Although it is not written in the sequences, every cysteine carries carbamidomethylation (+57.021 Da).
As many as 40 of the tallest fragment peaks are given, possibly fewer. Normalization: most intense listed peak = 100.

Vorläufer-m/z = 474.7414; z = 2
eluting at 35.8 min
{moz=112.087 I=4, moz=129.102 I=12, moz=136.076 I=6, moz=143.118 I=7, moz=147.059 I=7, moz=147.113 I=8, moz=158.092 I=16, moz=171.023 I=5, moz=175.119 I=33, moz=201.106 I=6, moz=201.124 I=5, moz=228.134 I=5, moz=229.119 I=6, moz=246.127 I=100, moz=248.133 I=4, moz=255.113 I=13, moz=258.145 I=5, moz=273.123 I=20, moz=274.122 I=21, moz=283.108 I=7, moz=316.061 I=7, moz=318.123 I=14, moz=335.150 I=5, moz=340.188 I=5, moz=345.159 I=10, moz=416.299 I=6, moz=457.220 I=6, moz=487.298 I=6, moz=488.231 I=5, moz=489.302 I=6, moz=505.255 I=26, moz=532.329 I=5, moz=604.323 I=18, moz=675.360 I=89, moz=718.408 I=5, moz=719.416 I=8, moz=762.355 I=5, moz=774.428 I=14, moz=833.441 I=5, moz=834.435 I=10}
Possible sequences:
  (+43.01)-MVAVGICR	99%
Formula: C38H69N13O11S2 | Theoretical neutral mass: 947.4681 Da | Share of listed intensity explained: 67% | Order not fixed by the main ion series: G5-I6
Fragment matches: 112.09 [immonium R-NH3], 147.06 [a1], 158.09 [y1-NH3], 175.12 [y1], 228.13 [int. AVG], 246.13 [a2], 274.12 [b2], 318.12 [y2-NH3], 335.15 [y2], 345.16 [b3], 488.23 [y4-NH3], 505.26 [y4], 604.32 [y5], 675.36 [y6], 774.43 [y7]

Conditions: Organism of origin: Homo sapiens. Recorded for this sample: clinical group: histologically normal; time: adult; material: liver; extract: SDS-PAGE gel protein fractionation; method: gel fractionation, LTQ Orbitrap Elite; fraction: 13. The technique used to fragment the peptides was HCD.